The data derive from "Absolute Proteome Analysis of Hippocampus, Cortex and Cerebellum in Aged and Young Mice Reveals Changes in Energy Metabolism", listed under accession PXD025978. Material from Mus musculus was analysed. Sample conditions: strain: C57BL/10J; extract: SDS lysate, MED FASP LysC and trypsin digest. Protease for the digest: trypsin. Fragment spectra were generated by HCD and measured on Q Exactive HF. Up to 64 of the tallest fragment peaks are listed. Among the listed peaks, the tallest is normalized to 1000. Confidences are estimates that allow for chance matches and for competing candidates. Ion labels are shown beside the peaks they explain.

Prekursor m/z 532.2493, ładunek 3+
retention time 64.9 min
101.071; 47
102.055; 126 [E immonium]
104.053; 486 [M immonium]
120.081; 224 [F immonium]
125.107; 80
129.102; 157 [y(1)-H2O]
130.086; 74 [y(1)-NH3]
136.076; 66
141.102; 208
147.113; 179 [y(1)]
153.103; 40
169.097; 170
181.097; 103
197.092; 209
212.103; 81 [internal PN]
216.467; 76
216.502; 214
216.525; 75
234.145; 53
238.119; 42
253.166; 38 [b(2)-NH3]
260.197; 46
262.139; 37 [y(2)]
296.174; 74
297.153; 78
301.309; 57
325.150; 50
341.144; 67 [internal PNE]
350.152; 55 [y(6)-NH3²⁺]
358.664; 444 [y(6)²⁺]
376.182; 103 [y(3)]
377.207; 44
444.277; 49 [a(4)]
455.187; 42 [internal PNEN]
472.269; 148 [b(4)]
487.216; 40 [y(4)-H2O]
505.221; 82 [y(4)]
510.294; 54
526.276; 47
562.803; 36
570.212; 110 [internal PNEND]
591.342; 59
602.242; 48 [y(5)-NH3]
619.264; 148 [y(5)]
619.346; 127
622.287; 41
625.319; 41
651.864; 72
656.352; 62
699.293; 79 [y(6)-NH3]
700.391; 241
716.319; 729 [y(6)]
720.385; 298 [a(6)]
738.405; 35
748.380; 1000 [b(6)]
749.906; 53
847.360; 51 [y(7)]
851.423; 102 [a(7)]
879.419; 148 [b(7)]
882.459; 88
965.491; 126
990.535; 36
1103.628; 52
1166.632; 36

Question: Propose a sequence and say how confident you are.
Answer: LRCVFEMPNENDK
Assignment confidence: 99%

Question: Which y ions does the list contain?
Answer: y1, y2, y3, y4, y5, y6 and y7.

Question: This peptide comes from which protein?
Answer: Vesicle-associated membrane protein-associated protein A (Vapa, Q9WV55), residues 126 to 138.

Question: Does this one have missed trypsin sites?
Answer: It contains 1, located after R2.